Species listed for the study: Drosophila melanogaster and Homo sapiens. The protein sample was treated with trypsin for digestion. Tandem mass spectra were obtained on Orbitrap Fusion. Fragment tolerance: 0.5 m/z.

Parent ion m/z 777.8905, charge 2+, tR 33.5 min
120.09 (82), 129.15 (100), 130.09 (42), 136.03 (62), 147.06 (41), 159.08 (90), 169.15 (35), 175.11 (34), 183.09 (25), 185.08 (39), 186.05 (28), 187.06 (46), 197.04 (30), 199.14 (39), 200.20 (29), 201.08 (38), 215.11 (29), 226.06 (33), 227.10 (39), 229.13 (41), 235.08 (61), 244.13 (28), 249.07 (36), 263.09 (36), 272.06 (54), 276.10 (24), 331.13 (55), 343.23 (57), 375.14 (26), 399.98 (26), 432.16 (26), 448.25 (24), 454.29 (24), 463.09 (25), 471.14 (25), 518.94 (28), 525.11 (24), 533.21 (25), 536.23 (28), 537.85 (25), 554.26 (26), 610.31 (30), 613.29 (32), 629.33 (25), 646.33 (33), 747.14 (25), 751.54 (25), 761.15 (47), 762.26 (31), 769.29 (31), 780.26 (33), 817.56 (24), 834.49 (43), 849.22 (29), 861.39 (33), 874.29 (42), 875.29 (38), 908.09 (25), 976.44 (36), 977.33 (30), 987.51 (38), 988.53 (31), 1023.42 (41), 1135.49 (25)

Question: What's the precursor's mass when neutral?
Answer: Taking the proton mass 1.00728 off the m/z and then multiplying by 2 gives 1553.766 Da.

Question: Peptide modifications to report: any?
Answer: None.

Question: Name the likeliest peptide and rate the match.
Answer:
* DSSMFLIDLTTPSK [very high]

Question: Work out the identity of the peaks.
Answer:
ion	m/z
F immonium	120.09
y(1)-H2O	129.15
y(1)	147.06
a(2)	175.11
b(2)-H2O	185.08
b(3)-H2O	272.06
y(3)	331.13
y(4)	432.16
y(5)	533.21
y(6)-NH3	629.33
y(6)	646.33
y(8)	874.29
y(9)	987.51
y(9)+i	988.53

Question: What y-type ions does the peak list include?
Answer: y1, y3, y4, y5, y6, y8 and y9.

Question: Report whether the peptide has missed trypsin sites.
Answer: No missed cleavages.

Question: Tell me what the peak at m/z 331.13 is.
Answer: The peak at m/z 331.13 is the ion y(3), which here means the last 3 residues (PSK), charge 1+.

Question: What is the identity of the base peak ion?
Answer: The ion y(1)-H2O gives the peak at m/z 129.15; it corresponds to the last residue (K), charge 1+ after loss of water.